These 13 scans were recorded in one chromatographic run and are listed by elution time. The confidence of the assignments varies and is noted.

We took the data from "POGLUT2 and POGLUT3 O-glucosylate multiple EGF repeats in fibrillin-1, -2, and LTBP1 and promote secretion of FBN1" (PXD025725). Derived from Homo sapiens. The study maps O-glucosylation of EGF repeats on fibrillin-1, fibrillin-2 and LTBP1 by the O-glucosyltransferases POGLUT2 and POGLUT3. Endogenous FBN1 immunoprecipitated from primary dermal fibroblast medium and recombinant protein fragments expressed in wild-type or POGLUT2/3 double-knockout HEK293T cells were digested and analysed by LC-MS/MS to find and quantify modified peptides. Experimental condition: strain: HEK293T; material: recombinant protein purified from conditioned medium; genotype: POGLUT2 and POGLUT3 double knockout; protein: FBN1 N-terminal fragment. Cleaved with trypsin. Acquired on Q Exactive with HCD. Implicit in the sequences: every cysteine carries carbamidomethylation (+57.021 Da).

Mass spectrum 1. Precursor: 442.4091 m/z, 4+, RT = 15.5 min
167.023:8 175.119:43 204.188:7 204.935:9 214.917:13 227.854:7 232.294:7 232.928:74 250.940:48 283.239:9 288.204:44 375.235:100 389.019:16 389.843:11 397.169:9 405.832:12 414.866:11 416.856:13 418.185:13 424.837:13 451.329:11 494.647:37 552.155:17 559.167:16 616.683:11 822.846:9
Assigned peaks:
375.235 → y3
288.204 → y2
175.119 → y1
494.647 → b8 2+
552.155 → b9 2+
616.683 → b10 2+
Candidates, best first: {"DGKNCEDMDECSIR + a calcium ion in place of two protons (+37.947 Da) (site open)": "tentative"}

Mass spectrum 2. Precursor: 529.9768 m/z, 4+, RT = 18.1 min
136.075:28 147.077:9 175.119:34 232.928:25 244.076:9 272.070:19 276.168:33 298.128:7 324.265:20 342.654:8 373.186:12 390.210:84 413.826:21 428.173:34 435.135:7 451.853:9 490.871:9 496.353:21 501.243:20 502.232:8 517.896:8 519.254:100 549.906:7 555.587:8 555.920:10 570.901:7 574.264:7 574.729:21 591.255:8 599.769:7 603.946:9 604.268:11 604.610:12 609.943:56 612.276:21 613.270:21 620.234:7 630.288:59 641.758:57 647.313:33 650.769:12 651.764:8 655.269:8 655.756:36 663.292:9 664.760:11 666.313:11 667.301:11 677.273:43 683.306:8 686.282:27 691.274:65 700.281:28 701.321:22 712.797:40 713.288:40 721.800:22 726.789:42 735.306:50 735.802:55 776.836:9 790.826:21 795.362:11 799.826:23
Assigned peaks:
519.254 → y4
390.210 → y3
691.274 → b11-H2O 2+
630.288 → y5-NH3
609.943 → y15 3+
735.802 → b12 2+
726.789 → b12-H2O 2+
655.756 → b10-H2O 2+
175.119 → y1
647.313 → y5
276.168 → y2
136.075 → immonium Y
700.281 → b11 2+
799.826 → b13 2+
701.321 → y6-NH3
790.826 → b13-H2O 2+
501.243 → y4-H2O
272.070 → b2-H2O
373.186 → y3-NH3
664.760 → b10 2+
555.920 → y14 3+ iso1
490.871 → b12 3+
663.292 → y16 3+
502.232 → y4-NH3
555.587 → y14 3+
517.896 → y13 3+
435.135 → b3-H2O
620.234 → b9-H2O 2+
Candidates, best first: {"ECYLKHDLCAAAQENTR + a calcium ion in place of two protons (+37.947 Da) (site open)": "good"}
Protein's organism: Homo sapiens

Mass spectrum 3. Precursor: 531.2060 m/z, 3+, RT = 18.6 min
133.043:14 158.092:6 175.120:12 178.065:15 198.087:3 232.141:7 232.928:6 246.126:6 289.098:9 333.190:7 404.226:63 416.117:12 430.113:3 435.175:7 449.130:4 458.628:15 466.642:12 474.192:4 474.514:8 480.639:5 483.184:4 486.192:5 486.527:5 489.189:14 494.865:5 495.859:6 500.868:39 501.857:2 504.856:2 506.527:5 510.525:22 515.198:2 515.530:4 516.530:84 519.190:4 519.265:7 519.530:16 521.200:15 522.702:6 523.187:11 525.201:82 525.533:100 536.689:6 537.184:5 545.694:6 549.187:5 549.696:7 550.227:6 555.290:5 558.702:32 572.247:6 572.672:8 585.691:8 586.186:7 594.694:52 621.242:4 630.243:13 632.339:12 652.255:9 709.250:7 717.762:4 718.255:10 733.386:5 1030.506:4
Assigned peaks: nothing assigned
Candidates, best first: not identified

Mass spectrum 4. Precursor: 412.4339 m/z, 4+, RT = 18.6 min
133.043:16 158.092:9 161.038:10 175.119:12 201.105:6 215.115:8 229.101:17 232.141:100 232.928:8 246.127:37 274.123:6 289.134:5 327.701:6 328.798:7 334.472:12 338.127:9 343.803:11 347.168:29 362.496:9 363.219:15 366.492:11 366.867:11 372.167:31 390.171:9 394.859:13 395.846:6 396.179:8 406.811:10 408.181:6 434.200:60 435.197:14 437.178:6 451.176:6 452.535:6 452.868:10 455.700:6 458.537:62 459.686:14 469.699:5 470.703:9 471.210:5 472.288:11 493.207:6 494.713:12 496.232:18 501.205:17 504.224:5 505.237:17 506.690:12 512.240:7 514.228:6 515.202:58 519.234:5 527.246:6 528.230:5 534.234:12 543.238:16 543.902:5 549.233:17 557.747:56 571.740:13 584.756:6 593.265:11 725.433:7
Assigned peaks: nothing assigned
Candidates, best first: unassigned

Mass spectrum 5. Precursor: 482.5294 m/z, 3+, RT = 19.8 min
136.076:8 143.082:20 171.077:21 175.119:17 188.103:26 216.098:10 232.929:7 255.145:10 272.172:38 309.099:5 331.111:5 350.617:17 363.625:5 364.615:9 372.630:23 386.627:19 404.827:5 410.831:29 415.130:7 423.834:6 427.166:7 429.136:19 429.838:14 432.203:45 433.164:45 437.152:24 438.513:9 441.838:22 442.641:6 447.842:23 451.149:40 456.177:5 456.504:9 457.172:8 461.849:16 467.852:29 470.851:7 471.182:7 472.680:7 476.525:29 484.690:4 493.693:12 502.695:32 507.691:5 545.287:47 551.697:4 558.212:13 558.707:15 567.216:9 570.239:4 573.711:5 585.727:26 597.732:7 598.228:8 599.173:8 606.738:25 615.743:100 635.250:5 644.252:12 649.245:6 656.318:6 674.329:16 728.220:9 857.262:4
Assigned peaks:
615.743 → y9 2+
545.287 → y4
432.203 → y3
272.172 → y2
476.525 → prec-H2O 3+
410.831 → y9 3+
188.103 → a2
606.738 → y9-H2O 2+
175.119 → y1
674.329 → y5
558.707 → y8-NH3 2+
558.212 → y8-H2O 2+
216.098 → b2
255.145 → y2-NH3
567.216 → y8 2+
136.076 → immonium Y
656.318 → y5-H2O
Candidates, best first: {"NTPEYEELCPR, carrying a calcium ion in place of two protons (+37.947 Da) at an undetermined site": "good"}
Protein's organism: Homo sapiens

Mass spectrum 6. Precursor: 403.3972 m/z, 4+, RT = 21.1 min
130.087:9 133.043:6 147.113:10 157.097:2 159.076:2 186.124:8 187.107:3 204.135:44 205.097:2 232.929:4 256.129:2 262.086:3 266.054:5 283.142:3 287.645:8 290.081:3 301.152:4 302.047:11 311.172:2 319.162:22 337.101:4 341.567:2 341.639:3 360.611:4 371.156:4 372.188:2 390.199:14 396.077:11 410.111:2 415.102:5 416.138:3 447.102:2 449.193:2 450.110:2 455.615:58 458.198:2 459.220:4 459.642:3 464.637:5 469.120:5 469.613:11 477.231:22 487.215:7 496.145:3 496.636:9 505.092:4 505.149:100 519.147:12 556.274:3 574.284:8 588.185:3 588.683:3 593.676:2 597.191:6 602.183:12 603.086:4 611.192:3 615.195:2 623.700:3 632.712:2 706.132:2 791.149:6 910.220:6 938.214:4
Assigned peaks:
204.135 → y2
477.231 → y5
319.162 → y3
390.199 → y4
147.113 → y1
130.087 → y1-NH3
186.124 → y2-H2O
574.284 → y6
287.645 → y6 2+
791.149 → b6
133.043 → a1
910.220 → a7
371.156 → int(PSAD)
301.152 → y3-H2O
603.086 → b4
938.214 → b7
459.220 → y5-H2O
556.274 → y6-H2O
187.107 → y2-NH3
290.081 → b2
262.086 → a2
372.188 → y4-H2O
256.129 → int(PSA)
450.110 → b3
Candidates, best first: {"CECDMGFVPSADGK plus a calcium ion in place of two protons (+37.947 Da), site not determined": "good"}
Protein's organism: Homo sapiens

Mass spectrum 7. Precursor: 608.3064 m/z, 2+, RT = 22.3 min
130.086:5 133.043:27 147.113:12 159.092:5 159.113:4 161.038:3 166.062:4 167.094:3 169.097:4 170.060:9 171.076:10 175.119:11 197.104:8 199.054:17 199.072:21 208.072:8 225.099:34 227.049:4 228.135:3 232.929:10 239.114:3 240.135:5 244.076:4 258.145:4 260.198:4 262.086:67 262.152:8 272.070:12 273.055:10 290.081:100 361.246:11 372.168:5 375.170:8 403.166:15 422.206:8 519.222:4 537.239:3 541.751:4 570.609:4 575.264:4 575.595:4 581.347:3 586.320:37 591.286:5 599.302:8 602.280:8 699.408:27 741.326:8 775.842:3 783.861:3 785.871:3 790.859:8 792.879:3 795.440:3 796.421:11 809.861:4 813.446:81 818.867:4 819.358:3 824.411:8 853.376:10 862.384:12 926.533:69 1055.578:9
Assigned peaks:
290.081 → b2
813.446 → y8
926.533 → y9
262.086 → a2
586.320 → y6
699.408 → y7
133.043 → a1
403.166 → b3
272.070 → b2-H2O
147.113 → y1
361.246 → y3
796.421 → y8-NH3
1055.578 → y10
375.170 → a3
599.302 → prec-H2O 2+
130.086 → y1-NH3
260.198 → y2
795.440 → y8-H2O
228.135 → int(IN)
Candidates, best first: {"CEININ[Ammonia-loss]GATLK": "fair"}

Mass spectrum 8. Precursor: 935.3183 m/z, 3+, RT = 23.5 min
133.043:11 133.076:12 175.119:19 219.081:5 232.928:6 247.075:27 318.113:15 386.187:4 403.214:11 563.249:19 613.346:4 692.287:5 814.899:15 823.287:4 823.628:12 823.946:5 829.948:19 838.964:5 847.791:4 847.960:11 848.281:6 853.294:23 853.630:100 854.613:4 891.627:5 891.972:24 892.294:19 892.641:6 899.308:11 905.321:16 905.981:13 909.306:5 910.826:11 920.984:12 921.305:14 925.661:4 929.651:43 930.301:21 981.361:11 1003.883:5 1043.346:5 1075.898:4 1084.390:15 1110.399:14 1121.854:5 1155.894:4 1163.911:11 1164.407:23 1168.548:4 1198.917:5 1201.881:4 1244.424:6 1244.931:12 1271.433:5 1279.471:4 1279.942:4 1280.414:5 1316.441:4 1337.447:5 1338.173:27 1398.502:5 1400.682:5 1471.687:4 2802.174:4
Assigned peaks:
929.651 → prec-NH3 3+
247.075 → b2
1164.407 → y19 2+ iso1
853.294 → y21 3+
175.119 → y1
563.249 → y4
318.113 → b3
1110.399 → y8
910.826 → y15 2+
403.214 → y3
1163.911 → y19 2+
133.043 → immonium C(cam)
981.361 → y7
1003.883 → y17 2+
692.287 → y5
219.081 → a2
386.187 → y3-NH3
Candidates, best first: {"MDACCCSVGAAWGTEECEECPMR with a calcium ion in place of two protons (+37.947 Da) (unlocalised)": "good"}
Protein's organism: Homo sapiens

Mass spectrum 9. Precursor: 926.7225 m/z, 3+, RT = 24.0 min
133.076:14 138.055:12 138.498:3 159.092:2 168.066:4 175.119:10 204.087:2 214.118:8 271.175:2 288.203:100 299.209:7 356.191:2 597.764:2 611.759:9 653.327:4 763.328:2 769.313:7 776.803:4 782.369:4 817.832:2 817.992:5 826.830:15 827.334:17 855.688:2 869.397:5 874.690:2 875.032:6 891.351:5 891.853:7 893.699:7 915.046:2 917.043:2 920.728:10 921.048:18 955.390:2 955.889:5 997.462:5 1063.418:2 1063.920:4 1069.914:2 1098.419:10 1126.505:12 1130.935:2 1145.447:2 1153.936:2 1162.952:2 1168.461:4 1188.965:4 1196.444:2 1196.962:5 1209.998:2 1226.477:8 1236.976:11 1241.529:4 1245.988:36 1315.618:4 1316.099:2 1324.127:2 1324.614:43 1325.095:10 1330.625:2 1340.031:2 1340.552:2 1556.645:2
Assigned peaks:
288.203 → y2
921.048 → prec-NH3 3+
1126.505 → y9
175.119 → y1
920.728 → prec-H2O 3+
1098.419 → y19 2+
1226.477 → y22 2+
214.118 → b3
893.699 → y25 3+
875.032 → y24 3+ iso1
869.397 → y7
997.462 → y8
1241.529 → y10
1188.965 → y21-H2O 2+
653.327 → y5
782.369 → y6
1340.031 → y25 2+
1153.936 → y20-NH3 2+
874.690 → y24 3+
1556.645 → y12
1069.914 → y18 2+
271.175 → y2-NH3
159.092 → immonium W
855.688 → y23 3+
Candidates, best first: {"VGGLGAQGPSGSSEWEDEQSEYSDIR with a calcium ion in place of two protons (+37.947 Da) (unlocalised)": "good"}
Protein's organism: Homo sapiens

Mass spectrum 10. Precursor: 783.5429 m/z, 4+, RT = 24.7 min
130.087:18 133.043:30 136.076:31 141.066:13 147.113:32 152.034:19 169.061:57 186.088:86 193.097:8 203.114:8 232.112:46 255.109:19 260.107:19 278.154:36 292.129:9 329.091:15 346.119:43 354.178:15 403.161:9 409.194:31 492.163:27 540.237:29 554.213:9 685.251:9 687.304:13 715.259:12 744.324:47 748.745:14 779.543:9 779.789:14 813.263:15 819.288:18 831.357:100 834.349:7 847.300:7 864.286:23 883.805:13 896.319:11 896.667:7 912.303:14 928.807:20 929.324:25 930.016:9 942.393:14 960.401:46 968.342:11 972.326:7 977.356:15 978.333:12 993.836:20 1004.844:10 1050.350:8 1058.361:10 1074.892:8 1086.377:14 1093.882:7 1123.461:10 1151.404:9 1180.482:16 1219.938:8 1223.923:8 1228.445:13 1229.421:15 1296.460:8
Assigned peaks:
831.357 → y7
186.088 → b2
169.061 → b2-NH3
744.324 → y6
960.401 → y8
232.112 → int(CV-CO)
346.119 → b3
278.154 → y2
147.113 → y1
409.194 → y3
136.076 → immonium Y
133.043 → immonium C(cam)
540.237 → y4
260.107 → int(CV)
130.087 → y1-NH3
1180.482 → y10
329.091 → b3-NH3
1086.377 → b18 2+
942.393 → y8-H2O
687.304 → y5
896.319 → y22 3+
1123.461 → y9
1004.844 → b17 2+
1151.404 → y18 2+
292.129 → int(SGF)
1296.460 → b22 2+
1093.882 → y17 2+
Candidates, best first: {"GQCVNTP[Oxidation]GDFECKCDEGYESGFMMMK with a potassium ion in place of a proton (+37.956 Da); the site is not settled": "tentative"}

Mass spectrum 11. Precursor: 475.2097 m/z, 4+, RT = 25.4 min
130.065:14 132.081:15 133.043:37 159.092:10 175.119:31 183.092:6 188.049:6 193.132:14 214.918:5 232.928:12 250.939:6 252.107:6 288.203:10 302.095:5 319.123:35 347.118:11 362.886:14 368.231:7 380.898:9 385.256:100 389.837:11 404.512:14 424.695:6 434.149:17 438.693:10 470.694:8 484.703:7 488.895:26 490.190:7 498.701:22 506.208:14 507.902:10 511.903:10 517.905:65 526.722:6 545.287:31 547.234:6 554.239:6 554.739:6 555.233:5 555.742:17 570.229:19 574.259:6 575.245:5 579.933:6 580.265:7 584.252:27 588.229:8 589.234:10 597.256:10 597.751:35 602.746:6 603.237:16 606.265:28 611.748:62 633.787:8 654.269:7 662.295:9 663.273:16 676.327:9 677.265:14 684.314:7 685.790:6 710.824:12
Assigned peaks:
385.256 → y3
133.043 → a1
597.751 → y10-NH3 2+
319.123 → a2
545.287 → y4
175.119 → y1
606.265 → y10 2+
555.742 → y9 2+
434.149 → b3
193.132 → y3 2+
506.208 → y8 2+
347.118 → b2
159.092 → immonium W
288.203 → y2
597.256 → y10-H2O 2+
676.327 → y5
588.229 → b5
470.694 → y7 2+
684.314 → y12 2+
368.231 → y3-NH3
547.234 → y9-NH3 2+
Candidates, best first: {"CWSPGVTVAPEMCPIR plus a calcium ion in place of two protons (+37.947 Da), site not determined": "good"}
Protein's organism: Homo sapiens

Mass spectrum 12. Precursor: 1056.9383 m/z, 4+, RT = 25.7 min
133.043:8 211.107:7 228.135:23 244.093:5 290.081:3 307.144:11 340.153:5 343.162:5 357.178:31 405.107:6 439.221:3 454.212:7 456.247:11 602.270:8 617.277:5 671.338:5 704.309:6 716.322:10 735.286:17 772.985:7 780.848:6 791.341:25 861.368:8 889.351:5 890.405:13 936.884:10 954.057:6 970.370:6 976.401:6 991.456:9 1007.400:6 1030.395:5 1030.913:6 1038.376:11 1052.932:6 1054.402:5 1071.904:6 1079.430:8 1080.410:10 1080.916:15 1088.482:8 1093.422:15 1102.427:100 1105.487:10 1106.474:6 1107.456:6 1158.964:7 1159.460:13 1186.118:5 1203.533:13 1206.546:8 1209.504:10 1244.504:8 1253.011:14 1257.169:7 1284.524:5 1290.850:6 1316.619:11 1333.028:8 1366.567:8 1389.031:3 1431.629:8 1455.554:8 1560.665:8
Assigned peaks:
1102.427 → y19 2+
357.178 → b3
791.341 → y6
228.135 → b2
1093.422 → y19-H2O 2+
1253.011 → y22 2+
1159.460 → y20 2+ iso1
1203.533 → b10
890.405 → y7
456.247 → b4
307.144 → y2
1316.619 → b11
1209.504 → y21 2+
716.322 → b12 2+
991.456 → y8
1333.028 → y23 2+
1244.504 → y22-NH3 2+
1206.546 → y10
133.043 → immonium C(cam)
602.270 → b10 2+
1088.482 → b19 2+
1257.169 → y32 3+
454.212 → y3
1158.964 → y20 2+
211.107 → b2-NH3
704.309 → y5
780.848 → b13 2+
405.107 → int(CED)
343.162 → int(NEV)
244.093 → int(NE)
340.153 → b3-NH3
671.338 → b6
617.277 → y4
290.081 → int(CE)
1389.031 → y24-NH3 2+
439.221 → b4-NH3
Candidates, best first: {"LNEVSQKCEDIDECSTIPGICEGGECTNTVSSYFCK and a potassium ion in place of a proton (+37.956 Da), position not fixed by the fragments": "good"}
Protein's organism: Homo sapiens

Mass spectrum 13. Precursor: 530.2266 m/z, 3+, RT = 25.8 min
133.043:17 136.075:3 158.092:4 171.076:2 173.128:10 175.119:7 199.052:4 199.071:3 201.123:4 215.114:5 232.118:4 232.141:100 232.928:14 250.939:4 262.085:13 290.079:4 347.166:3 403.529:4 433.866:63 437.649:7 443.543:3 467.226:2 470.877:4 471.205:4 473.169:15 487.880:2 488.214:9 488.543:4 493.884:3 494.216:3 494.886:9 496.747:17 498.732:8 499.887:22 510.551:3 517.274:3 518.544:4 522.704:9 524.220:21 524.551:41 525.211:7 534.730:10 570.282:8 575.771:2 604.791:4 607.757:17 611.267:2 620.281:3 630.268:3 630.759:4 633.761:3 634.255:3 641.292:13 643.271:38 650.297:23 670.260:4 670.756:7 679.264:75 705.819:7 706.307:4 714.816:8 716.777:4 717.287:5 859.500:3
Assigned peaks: nothing assigned
Candidates, best first: no confident match